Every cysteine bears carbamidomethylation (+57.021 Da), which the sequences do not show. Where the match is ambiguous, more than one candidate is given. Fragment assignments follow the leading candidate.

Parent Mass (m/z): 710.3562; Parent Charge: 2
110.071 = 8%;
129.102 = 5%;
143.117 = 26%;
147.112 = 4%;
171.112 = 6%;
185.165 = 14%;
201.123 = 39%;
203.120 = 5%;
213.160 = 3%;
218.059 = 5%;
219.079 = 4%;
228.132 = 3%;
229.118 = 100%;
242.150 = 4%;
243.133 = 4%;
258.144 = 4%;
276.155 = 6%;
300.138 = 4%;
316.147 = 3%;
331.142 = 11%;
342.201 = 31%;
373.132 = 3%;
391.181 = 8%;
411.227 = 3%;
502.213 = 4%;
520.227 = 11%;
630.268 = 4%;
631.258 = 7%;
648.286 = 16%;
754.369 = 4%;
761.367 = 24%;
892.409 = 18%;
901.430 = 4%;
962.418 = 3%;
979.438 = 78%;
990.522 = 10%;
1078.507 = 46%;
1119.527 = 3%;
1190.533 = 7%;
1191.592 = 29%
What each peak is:
m/z 147.112: y1 +K
m/z 276.155: y2 +E
m/z 391.181: y3 +D
m/z 520.227: y4 +E
m/z 648.286: y5 +Q
m/z 761.367: y6 +L
m/z 892.409: y7 +M
m/z 979.438: y8 +S
m/z 1078.507: y9 +V
m/z 1191.592: y10 +I
m/z 229.118: b2 +VE
m/z 342.201: b3 +I
m/z 129.102: y1-H2O
m/z 258.144: y2-H2O
m/z 502.213: y4-H2O
m/z 630.268: y5-H2O
m/z 631.258: y5-NH3
m/z 962.418: y8-NH3
m/z 201.123: a2
m/z 185.165: int. IV-CO
m/z 213.160: int. IV
m/z 219.079: int. SM
m/z 242.150: int. LQ
m/z 243.133: int. EI
m/z 373.132: int. QED
Leading candidate: VEIVSMLQEDEK, secure, 99%
Mods: none
Chemical formula: C60H102N14O23S
Share of listed intensity explained: 82%
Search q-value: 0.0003
Neutral mass: 1418.698 Da
Order not fixed by the main ion series: V1-E2

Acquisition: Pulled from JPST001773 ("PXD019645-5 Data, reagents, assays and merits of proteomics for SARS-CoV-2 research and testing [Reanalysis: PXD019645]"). The sample was digested using trypsin. Acquisition was done on Orbitrap Fusion Lumos.